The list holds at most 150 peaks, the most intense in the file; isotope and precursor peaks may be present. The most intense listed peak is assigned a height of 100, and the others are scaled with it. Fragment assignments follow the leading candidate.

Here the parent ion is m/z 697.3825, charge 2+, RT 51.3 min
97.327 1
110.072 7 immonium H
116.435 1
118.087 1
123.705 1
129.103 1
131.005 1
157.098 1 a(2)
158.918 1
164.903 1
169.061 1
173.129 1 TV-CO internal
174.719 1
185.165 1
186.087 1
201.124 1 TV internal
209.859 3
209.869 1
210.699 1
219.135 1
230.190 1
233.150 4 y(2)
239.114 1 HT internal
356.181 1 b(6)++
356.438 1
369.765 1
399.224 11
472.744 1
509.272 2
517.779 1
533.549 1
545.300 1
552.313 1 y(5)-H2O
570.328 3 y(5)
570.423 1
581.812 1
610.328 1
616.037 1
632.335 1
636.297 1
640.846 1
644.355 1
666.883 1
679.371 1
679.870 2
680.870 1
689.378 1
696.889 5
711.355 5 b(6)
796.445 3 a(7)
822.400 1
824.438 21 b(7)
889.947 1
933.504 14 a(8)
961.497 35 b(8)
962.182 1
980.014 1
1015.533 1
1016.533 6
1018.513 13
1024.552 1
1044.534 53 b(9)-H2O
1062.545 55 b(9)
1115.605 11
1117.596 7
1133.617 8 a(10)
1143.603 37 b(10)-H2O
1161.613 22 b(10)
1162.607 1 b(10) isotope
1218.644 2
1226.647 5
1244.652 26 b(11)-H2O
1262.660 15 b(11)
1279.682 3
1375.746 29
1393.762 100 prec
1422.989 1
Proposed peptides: {"SPRNQQLHTVTL": "secure, 99%"}
Theoretical neutral mass: 1392.7474 Da
Error: +2.2 ppm
Share of listed intensity explained: 76%
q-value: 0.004
Protein: ETS-related transcription factor Elf-1 (ELF1, P32519)
Protein positions: 432-443
Organism: Homo sapiens
Measured neutral mass: 1392.750 Da
Residues whose order the peaks leave open: S1-Q6

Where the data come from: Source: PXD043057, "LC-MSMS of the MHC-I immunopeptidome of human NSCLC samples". This one is from Homo sapiens. The sample: material: lung tumor tissue; clinical group: non-small cell lung carcinoma; extract: MHC class I immunoprecipitation (W6/32), eluted peptides. Protease: none. Acquisition instrument: orbitrap.